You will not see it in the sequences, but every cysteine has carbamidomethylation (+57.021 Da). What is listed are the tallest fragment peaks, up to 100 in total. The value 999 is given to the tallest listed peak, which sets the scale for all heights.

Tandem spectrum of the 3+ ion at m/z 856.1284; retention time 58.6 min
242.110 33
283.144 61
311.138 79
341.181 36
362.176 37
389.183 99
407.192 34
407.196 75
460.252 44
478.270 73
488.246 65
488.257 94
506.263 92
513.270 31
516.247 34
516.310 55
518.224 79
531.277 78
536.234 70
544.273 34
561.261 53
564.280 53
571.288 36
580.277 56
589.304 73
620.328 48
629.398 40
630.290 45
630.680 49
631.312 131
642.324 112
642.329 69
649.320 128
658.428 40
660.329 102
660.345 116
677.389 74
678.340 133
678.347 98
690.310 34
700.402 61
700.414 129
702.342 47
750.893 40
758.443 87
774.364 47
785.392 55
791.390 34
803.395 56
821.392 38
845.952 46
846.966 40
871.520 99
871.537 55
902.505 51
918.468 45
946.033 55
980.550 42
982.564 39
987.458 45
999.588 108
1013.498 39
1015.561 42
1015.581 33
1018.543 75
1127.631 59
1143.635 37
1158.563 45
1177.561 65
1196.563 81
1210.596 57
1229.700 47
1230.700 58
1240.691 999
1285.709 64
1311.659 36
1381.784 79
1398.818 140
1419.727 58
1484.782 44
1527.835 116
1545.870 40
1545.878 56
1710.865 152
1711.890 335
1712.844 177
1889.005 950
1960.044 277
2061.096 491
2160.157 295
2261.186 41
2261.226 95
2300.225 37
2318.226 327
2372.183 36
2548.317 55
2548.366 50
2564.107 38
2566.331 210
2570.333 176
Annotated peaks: 658.428 (y5); 902.505 (y7); 1015.581 (y8); 1143.635 (y10); 1240.691 (y11); 677.389 (y12++); 1527.835 (y14); 845.952 (y15++); 1889.005 (y17); 1960.044 (y18); 2061.096 (y19); 2160.157 (y20); 2261.186 (y21); 2318.226 (y22); 407.192 (b4); 506.263 (b5); 678.347 (b7); 2300.225 (y22-H2O); 389.183 (b4-H2O); 488.246 (b5-H2O); 589.304 (b6-H2O); 660.329 (b7-H2O); 478.270 (a5); 2566.331 (p); 536.234 (PTYSS internal); 649.320 (PTYSSI internal)
Likeliest peptide: FTGTVTAPTYSSIPGALQ(deam)DILKER - almost certain
PTMs: deamidation on Q18; Formula: C115H184N28O38; Calculated mass: 2565.3326 Da; Error: +12.0 ppm; Intensity explained: 49%; Bond coverage: 14 of 23; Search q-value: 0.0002; Neutral mass: 2565.363 Da; Stretches of unproven order: F1-T2, P8-T9, G15-A16, Q18-D19, I20-R24

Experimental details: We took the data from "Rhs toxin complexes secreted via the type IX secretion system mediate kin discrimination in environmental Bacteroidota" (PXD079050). organism=Chryseobacterium nematophagum. Sample conditions: material: culture supernatant (secreted proteins); time: overnight culture; extract: TCA precipitation. Enzymatic digestion was performed using trypsin. These spectra were measured on timsTOF HT.